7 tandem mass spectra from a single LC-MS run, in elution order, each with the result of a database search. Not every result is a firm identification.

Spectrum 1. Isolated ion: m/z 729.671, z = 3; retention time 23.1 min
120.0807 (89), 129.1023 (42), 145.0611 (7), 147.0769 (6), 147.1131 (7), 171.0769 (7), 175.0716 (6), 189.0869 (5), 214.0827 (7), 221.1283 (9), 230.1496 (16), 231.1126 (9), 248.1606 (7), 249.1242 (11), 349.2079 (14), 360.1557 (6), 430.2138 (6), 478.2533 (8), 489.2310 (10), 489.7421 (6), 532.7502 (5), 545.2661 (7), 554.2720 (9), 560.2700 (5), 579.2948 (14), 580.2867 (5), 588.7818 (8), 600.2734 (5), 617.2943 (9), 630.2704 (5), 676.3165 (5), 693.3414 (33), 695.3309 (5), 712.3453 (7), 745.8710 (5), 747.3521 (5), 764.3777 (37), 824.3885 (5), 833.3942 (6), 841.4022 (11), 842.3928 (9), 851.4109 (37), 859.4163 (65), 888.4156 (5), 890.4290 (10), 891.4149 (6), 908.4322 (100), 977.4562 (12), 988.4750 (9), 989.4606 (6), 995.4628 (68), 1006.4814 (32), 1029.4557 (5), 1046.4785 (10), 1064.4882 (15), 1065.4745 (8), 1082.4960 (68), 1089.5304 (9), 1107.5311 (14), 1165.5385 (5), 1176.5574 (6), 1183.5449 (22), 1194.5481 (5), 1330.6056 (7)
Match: unknown

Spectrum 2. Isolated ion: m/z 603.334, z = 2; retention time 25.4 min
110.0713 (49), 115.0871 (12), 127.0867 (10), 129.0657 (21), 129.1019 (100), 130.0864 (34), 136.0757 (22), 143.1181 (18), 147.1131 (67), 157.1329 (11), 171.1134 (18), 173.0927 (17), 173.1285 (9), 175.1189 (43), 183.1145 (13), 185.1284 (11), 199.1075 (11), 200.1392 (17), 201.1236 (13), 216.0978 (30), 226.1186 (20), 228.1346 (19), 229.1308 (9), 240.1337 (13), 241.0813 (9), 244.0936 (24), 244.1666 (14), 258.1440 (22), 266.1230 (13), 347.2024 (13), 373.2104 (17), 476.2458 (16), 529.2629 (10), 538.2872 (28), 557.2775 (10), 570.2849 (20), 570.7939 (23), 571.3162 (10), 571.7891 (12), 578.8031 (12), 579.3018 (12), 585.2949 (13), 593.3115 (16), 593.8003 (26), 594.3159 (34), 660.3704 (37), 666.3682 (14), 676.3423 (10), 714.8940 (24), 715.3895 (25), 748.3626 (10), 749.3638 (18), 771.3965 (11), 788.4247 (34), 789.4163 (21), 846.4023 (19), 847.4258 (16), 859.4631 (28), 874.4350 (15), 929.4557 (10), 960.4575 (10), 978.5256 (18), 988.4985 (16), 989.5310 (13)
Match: no confident match

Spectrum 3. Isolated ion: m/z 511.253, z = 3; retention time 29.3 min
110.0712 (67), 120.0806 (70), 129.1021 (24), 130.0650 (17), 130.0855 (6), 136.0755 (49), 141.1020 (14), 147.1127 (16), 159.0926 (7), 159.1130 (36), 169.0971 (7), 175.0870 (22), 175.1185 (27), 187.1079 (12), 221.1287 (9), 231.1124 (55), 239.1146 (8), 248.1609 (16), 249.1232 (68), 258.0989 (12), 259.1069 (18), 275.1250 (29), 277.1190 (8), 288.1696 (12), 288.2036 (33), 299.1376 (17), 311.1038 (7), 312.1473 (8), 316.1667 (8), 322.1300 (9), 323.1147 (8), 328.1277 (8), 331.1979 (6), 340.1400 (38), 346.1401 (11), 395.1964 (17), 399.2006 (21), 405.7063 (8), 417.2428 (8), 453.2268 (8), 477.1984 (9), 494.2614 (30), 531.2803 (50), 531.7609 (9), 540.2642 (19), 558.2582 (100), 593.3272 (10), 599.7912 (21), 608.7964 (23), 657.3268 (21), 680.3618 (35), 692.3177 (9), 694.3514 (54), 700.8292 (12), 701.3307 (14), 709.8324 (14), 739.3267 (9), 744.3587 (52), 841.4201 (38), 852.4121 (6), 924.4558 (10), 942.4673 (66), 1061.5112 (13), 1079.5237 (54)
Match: none found

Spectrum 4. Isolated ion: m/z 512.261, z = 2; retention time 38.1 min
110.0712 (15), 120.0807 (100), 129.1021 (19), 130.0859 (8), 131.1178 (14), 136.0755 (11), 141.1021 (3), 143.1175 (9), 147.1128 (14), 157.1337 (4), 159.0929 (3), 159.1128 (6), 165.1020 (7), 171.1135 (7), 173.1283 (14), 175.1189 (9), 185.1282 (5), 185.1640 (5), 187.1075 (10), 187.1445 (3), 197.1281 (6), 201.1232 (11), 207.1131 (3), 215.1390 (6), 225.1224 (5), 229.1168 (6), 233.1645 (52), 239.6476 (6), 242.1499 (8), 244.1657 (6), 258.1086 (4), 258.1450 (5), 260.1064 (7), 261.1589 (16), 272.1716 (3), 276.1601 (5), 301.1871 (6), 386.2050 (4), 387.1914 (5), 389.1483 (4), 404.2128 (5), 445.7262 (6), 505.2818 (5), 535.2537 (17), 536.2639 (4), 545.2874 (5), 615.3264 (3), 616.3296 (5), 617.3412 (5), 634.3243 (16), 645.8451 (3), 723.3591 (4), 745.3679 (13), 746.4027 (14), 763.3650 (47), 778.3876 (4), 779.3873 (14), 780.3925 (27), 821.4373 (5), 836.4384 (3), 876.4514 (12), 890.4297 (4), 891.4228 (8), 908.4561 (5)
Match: FLEVMQEK (99%)
Protein's organism: Mus musculus
Marked peaks:
110.0712 15 ?
120.0807 100 imm F
129.1021 19 y1-H2O
130.0859 8 y1-NH3
131.1178 14 ?
136.0755 11 ?
141.1021 3 ?
143.1175 9 ?
147.1128 14 y1
157.1337 4 ?
159.0929 3 ?
159.1128 6 ?
165.1020 7 ?
171.1135 7 ?
173.1283 14 ?
175.1189 9 ?
185.1282 5 ?
185.1640 5 ?
187.1075 10 ?
187.1445 3 ?
197.1281 6 ?
201.1232 11 internal EV-CO
207.1131 3 ?
215.1390 6 ?
225.1224 5 ?
229.1168 6 internal EV
233.1645 52 a2
239.6476 6 ?
242.1499 8 ?
244.1657 6 ?
258.1086 4 internal QE
258.1450 5 y2-H2O
260.1064 7 internal MQ
261.1589 16 b2
272.1716 3 ?
276.1601 5 y2
301.1871 6 ?
386.2050 4 y3-H2O
387.1914 5 y3-NH3
389.1483 4 internal MQE
404.2128 5 y3
445.7262 6 ?
505.2818 5 ?
535.2537 17 y4
536.2639 4 ?
545.2874 5 ?
615.3264 3 ?
616.3296 5 ?
617.3412 5 ?
634.3243 16 y5
645.8451 3 ?
723.3591 4 ?
745.3679 13 ?
746.4027 14 ?
763.3650 47 y6
778.3876 4 ?
779.3873 14 ?
780.3925 27 ?
821.4373 5 ?
836.4384 3 ?
876.4514 12 y7
890.4297 4 ?
891.4228 8 ?
908.4561 5 ?

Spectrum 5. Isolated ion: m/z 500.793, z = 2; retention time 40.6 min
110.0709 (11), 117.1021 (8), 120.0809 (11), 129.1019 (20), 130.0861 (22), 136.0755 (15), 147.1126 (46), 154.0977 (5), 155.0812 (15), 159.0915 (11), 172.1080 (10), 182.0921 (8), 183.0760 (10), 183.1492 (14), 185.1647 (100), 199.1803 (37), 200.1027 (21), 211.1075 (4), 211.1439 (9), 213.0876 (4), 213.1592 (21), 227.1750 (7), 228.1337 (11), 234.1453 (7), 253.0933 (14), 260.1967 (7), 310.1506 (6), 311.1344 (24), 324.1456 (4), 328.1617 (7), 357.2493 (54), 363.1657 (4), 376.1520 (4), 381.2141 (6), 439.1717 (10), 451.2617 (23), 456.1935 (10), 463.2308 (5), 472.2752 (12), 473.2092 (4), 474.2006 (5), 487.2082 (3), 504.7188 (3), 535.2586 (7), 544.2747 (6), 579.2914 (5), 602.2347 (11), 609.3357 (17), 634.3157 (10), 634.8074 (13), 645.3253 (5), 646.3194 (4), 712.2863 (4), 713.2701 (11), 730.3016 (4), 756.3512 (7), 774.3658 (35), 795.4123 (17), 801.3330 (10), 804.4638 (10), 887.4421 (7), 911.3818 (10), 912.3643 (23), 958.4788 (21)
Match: none found
Some peaks fit a peptide that may have been co-isolated: LVQAQYWHDPIK [z=3] - y1 147.1126, b2 213.1592, y2 260.1967, y3 357.2493, y4 472.2752, y5 609.3357, y6 795.4123, y7 958.4788

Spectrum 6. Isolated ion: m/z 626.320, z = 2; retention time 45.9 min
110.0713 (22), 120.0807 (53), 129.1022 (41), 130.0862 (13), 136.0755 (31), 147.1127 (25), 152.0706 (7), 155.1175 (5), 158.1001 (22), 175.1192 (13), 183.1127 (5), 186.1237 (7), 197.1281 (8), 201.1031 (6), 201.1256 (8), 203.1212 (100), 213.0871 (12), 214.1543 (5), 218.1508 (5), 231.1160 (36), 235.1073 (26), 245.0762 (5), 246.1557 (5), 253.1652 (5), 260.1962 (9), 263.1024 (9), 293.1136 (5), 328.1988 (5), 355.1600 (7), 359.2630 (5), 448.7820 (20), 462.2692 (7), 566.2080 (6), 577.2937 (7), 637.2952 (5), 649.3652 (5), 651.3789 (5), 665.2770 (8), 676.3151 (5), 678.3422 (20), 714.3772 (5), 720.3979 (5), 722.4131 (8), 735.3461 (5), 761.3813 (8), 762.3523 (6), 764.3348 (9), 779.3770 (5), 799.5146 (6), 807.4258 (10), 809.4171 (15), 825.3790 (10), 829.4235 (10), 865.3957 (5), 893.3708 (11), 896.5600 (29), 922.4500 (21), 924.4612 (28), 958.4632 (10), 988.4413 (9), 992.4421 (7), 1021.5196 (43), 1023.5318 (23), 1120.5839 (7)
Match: unassigned

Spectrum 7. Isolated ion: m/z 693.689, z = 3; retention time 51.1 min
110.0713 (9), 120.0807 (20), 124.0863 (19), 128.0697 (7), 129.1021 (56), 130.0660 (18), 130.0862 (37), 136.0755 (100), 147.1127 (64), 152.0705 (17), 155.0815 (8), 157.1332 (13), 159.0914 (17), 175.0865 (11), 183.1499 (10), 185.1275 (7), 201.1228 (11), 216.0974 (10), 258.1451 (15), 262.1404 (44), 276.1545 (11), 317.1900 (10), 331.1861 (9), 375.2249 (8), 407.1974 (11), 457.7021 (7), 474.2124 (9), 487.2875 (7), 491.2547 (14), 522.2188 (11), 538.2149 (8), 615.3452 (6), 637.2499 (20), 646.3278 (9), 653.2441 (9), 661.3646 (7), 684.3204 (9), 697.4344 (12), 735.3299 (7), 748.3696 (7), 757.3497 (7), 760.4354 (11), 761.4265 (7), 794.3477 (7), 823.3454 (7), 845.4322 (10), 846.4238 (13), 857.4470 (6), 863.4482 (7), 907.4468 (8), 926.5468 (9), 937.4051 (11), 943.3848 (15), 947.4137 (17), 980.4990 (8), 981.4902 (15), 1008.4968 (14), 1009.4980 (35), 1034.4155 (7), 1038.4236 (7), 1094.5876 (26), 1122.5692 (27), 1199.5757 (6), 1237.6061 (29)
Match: not identified

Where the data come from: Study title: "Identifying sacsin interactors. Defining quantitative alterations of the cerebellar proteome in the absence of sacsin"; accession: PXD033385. Species listed for the study: Homo sapiens and Mus musculus. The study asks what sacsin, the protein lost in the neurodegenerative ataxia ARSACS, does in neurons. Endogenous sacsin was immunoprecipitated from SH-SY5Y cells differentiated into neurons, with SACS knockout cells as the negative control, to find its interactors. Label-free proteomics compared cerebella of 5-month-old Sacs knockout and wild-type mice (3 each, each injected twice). Sample conditions: strain: C57BL/6; material: cerebellum; genotype: Sacs knockout; extract: whole tissue lysate (8 M urea); method: Orbitrap Exploris 480. The proteins had been digested by trypsin. Tandem mass spectra were obtained by HCD.